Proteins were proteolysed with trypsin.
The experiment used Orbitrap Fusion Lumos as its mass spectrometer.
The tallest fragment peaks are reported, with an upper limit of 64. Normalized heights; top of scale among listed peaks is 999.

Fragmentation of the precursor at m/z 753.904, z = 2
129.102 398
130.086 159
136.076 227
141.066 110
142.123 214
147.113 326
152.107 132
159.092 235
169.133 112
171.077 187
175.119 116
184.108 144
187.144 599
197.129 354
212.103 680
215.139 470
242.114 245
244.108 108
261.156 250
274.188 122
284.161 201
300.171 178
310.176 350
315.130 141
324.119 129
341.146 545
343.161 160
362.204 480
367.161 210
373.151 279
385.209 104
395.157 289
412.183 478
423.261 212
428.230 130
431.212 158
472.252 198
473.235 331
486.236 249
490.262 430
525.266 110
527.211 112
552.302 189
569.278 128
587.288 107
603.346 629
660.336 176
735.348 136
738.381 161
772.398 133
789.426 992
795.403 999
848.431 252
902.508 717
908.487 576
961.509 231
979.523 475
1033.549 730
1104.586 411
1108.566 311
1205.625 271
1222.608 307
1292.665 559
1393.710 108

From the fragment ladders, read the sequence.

The precursor is at m/z 753.904, its charge is 2+, and its neutral mass is 1505.793 Da.

The y-ion series, read from the C-terminus, with a start of 19.018 (water plus a proton):
y1 147.113: +128.095 = K
y2 261.156: +114.043 = N
y3 362.204: +101.048 = T
y4 490.262: +128.058 = Q
y5 603.346: +113.084 = L/I
y6 789.426: +186.080 = W
y7 902.508: +113.082 = L/I
y8 1033.549: +131.041 = M
y9 1104.586: +71.037 = A
y10 1205.625: +101.039 = T
y11 1292.665: +87.040 = S
y12 1393.710: +101.045 = T
Gap from the last y ion to MH+: 113.09 = L/I

Peptide match LTSTAMLWLQTNK; calc. mass 1505.791 Da. The masses do not tell L from I, so that choice is not read from the ladders.

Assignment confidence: near certain
Fragment assignments: {"129.102": "y1-H2O", "130.086": "y1-NH3", "147.113": "y1", "159.092": "Imm-W", "187.144": "a2", "197.129": "b2-H2O", "215.139": "b2", "261.156": "y2", "284.161": "b3-H2O", "300.171": "int LW", "362.204": "y3", "385.209": "b4-H2O", "428.230": "int WLQ", "431.212": "int MLW", "472.252": "y4-H2O", "473.235": "y4-NH3", "490.262": "y4", "587.288": "b6-H2O", "603.346": "y5", "772.398": "y6-NH3", "789.426": "y6", "902.508": "y7", "1033.549": "y8", "1104.586": "y9", "1205.625": "y10", "1292.665": "y11", "1393.710": "y12"}